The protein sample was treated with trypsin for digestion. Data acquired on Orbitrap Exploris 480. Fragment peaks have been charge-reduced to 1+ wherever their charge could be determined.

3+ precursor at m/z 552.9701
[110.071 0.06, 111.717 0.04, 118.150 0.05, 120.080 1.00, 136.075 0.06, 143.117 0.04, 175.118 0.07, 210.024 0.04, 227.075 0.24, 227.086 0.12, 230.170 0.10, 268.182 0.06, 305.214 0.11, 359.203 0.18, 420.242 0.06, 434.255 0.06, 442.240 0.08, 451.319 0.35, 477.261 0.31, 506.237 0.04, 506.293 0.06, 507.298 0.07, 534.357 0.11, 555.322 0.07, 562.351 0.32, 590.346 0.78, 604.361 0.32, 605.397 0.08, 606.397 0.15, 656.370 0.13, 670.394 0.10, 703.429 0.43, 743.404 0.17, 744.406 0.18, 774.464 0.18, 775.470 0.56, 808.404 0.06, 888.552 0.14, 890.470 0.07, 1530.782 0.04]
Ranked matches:
  [TMTpro]-DGILFSTIM[Oxidation]PSR, confident, 99%
Chemical formula: C67[13C]7H122N16[15N]2O22S
Monoisotopic mass: 1655.8877 Da
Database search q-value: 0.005
Observed mass: 1655.888 Da
Order not shown by the fragments: F5-I8, P10-S11
Explained peaks:
| m/z | ion |
|---|---|
| 120.080 | imm(F) |
| 590.346 | b(3) |
| 703.429 | b(4) |
| 562.351 | a(3) |
| 477.261 | b(2) |
| 359.203 | y(3) |
| 743.404 | y(7)-CH4SO |
| 656.370 | y(6)-CH4SO |
| 305.214 | cleaved tag |
| 442.240 | y(4)-CH4SO |
| 175.118 | y(1) |
| 890.470 | y(8)-CH4SO |
| 555.322 | y(5)-CH4SO |
| 420.242 | b(1) |
| 506.237 | y(4) |